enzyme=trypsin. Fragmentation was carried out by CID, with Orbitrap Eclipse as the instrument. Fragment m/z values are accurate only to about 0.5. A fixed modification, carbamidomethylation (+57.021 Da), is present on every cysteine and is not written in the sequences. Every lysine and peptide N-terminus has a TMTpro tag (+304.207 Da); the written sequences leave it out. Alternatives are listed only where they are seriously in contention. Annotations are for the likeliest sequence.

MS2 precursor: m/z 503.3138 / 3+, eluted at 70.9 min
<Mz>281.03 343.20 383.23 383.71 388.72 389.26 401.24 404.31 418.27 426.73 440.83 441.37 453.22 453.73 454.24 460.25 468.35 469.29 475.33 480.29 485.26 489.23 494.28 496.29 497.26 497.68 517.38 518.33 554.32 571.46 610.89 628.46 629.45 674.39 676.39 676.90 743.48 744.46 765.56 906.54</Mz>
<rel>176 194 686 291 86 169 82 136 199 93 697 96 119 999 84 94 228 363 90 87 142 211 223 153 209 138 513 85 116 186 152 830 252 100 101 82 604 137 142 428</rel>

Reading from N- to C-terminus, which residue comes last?
Arginine, R.

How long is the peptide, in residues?
11 amino acid residues.

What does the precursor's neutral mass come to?
1506.920 Da, which is the difference m/z − 1.00728 multiplied by 3.

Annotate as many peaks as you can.
y3	401.24
y5	571.46
y6	628.46
y7	765.56
y7++	383.23
b1	418.27
b2	517.38
b4	743.48
b5++	440.83
b6++	469.29
b8++	554.32
b9++	610.89
b6-H2O++	460.25
y9++ or y4-H2O	496.29
b2 13C	518.33
y6 13C	629.45
b4 13C	744.46

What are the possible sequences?
IVPEHGGLLLR, firm, 99%

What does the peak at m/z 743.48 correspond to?
m/z 743.48, ion b4, the first 4 residues (IVPE), charge 1+.